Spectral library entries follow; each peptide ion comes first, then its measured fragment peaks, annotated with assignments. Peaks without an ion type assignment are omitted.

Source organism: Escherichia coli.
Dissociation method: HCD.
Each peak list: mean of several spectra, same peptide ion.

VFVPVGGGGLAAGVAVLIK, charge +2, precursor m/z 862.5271
(120.081 15%) imm. F
(129.102 8%) y1-H2O
(130.086 5%) y1-NH3
(147.113 13%) y1
(185.129 3%) internal-LA
(219.149 39%) a2
(247.144 94%) b2
(254.150 13%) internal-PVG
(256.165 3%) internal-LAA
(260.197 10%) y2
(296.196 5%) internal-VPV
(311.171 6%) internal-PVGG
(344.196 3%) internal-FVP
(346.212 11%) b3
(353.217 3%) internal-VPVG
(368.192 3%) internal-PVGGG
(373.280 11%) y3
(425.214 4%) internal-PVGGGG
(443.266 6%) b4
(472.349 5%) y4
(543.387 9%) y5
(641.401 3%) y15++
(689.924 100%) y16++
(699.476 15%) y7
(739.460 14%) y17++
(770.515 16%) y8
(841.552 23%) y9
(954.641 5%) y10
(1007.570 5%) b12-H2O
(1011.660 7%) y11
(1068.679 9%) y12
(1125.700 14%) y13
(1182.720 63%) y14
(1281.790 11%) y15
(1378.842 51%) y16
ID confidence: very strong

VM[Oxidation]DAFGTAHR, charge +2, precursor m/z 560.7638
(110.071 60%) imm. H
(112.087 13%) imm. R-NH3
(120.081 23%) imm. F
(158.092 25%) y1-NH3
(175.119 100%) y1
(183.113 19%) b2-CH4SO
(212.103 24%) internal-GTA-H2O
(230.114 28%) internal-GTA
(247.111 16%) b2
(295.152 16%) y2-NH3
(298.140 13%) b3-CH4SO
(312.179 11%) y2
(334.107 17%) internal-M[Oxidation]DA
(362.138 28%) b3
(366.186 9%) y3-NH3
(383.215 11%) y3
(484.263 10%) y4
(541.284 62%) y5
(688.353 59%) y6
(742.366 7%) y7-NH3
(759.390 44%) y7
(874.417 62%) y8
(957.456 15%) y9-CH4SO
ID confidence: very strong

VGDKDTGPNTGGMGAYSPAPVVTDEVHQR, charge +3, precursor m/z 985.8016
(212.103 2%) internal-PN
(251.103 5%) internal-YS
(266.150 3%) internal-PAP
(296.197 9%) internal-PVV
(303.178 10%) y2
(365.219 5%) internal-PAPV
(379.161 3%) internal-GAYS
(400.219 2%) b4
(440.237 13%) y3
(464.288 3%) internal-PAPVV
(492.250 7%) y8++
(497.237 3%) b5-H2O
(512.273 2%) internal-PVVTD
(515.248 9%) b5
(539.306 9%) y4
(590.310 65%) y10++
(616.293 8%) b6
(625.829 5%) y11++
(635.778 4%) b14-NH3++
(644.285 4%) b14++
(668.349 20%) y5
(670.799 5%) b15-H2O++
(671.296 6%) b15-NH3++
(673.315 7%) b7
(674.356 21%) y12++
(679.804 5%) b15++
(717.872 9%) y13++
(752.829 3%) b16-NH3++
(783.375 15%) y6
(795.848 6%) b17-H2O++
(796.347 6%) b17-NH3++
(804.852 5%) b17++
(866.401 3%) b9-H2O
(867.396 3%) b9-H2O M+1
(880.392 3%) b19-NH3++
(967.457 4%) b10-H2O
(983.492 42%) y8
(1042.479 3%) b11
(1082.562 11%) y9
(1099.502 4%) b12
(1162.583 4%) y10-NH3
(1179.613 100%) y10
(1230.545 6%) b13
(1250.652 16%) y11
(1287.566 3%) b14
(1330.668 4%) y12-NH3
(1341.587 3%) b15-NH3
(1347.704 73%) y12
(1358.603 11%) b15
(1434.736 22%) y13
(1521.667 9%) b16
(1590.689 7%) b17-H2O
(1597.800 8%) y14
(1608.699 15%) b17
(1776.790 10%) b19
ID confidence: very strong